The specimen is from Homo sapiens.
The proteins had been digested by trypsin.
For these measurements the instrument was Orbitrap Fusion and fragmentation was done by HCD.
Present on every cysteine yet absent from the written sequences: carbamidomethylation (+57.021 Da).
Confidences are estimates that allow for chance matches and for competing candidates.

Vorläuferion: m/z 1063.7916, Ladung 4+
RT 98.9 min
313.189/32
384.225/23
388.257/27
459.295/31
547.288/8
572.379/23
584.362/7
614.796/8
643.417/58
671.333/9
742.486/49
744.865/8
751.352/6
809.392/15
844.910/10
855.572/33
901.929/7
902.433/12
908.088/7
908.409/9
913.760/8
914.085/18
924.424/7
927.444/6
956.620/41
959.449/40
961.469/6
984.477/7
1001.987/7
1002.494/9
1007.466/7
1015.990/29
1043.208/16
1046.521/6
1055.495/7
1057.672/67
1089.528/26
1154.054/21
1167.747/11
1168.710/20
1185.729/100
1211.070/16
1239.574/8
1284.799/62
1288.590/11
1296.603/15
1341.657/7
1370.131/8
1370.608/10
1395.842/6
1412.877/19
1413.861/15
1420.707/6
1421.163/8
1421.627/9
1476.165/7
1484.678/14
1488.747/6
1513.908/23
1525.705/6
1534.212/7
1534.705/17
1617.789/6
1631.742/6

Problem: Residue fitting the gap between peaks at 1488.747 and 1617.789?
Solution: Taking the difference yields 129.042, in agreement with glutamate (E), residue mass 129.043.

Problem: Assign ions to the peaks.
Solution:
1185.729: y12
1057.672: y11
1284.799: y13
643.417: y7
742.486: y8
956.620: y10
959.449: b17 2+
855.572: y9
313.189: b3
459.295: y5
1015.990: b18 2+
388.257: y4
1089.528: b19 2+
1513.908: y15
572.379: y6
384.225: b4
1154.054: b20 2+
1168.710: y12-NH3
1534.705: b27 2+ isotope
1211.070: b21 2+
809.392: b14 2+
1296.603: b23 2+
1484.678: b26 2+
902.433: b16 2+ isotope
844.910: b15 2+
671.333: b12 2+
547.288: b5
1239.574: b22 2+
744.865: b13 2+
1370.131: b24 2+
913.760: b24 3+
614.796: b11 2+
901.929: b16 2+
1007.466: b18-NH3 2+
584.362: y12-H2O 2+
1534.212: b27 2+
1476.165: b26-NH3 2+
1341.657: b12
1525.705: b27-NH3 2+
1488.747: b13
1395.842: y14-NH3
1617.789: b14
751.352: b7

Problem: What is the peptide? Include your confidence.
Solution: AIQAYGM[Oxidation]KPHDIFEANDLFENGNM[Oxidation]TQVQTTLVALAGLAK
Confidence in the match: near certain

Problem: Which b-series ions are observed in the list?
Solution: b3, b4, b5, b7, b11, b12, b13, b14, b15, b16, b17, b18, b19, b20, b21, b22, b23, b24, b26 and b27.